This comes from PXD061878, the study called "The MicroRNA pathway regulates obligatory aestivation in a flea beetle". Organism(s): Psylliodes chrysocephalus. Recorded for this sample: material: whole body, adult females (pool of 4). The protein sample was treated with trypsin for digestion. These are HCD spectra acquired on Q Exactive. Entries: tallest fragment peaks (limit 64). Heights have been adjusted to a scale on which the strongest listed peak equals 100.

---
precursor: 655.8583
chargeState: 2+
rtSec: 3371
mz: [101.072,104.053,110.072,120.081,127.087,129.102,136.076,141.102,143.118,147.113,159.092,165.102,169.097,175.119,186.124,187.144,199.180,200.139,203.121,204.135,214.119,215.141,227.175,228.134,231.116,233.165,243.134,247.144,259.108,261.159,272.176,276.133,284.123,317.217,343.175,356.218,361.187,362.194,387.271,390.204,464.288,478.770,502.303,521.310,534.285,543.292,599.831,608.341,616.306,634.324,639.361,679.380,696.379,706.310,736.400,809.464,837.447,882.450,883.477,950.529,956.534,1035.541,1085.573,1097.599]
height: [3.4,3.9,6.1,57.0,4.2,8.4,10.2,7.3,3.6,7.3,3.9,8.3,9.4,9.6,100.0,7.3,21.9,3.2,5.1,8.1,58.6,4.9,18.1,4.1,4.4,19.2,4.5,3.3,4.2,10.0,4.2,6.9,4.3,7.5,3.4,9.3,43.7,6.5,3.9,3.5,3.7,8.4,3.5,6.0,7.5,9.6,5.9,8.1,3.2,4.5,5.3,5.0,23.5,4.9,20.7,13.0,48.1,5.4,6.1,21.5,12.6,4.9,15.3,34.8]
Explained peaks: 147.113: y1 +K | 204.135: y2 +G | 317.217: y3 +L | 464.288: y4 +F | 521.310: y5 +G | 608.341: y6 +S | 679.380: y7 +A | 736.400: y8 +G | 837.447: y9 +T | 950.529: y10 +I | 1097.599: y11 +F | 214.119: b2 +NV | 361.187: b3 +F | 129.102: y1-H2O | 343.175: b3-H2O | 186.124: a2 | 187.144: int(IT-CO) | 215.141: int(IT) | 233.165: int(FI-CO) | 247.144: int(VF) | 261.159: int(FI) | 120.081: imm(F)
Suggested sequence: NVFITGASGFLGK [0.99]
Elemental formula: C61H95N15O17; Precursor error: -0.8 ppm; Intensity explained: 61%; Backbone bonds with an ion: 11 of 12; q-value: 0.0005; Neutral mass: 1309.702 Da; Order not fixed by the main ion series: N1-V2
Probable co-eluting peptide: LLEFLGHDVLR (2+), giving 175.119: y1 | 227.175: b2 | 356.218: b3 | 387.271: y3 | 639.361: y5 | 696.379: y6 | 809.464: y7 | 956.534: y8 | 1085.573: y9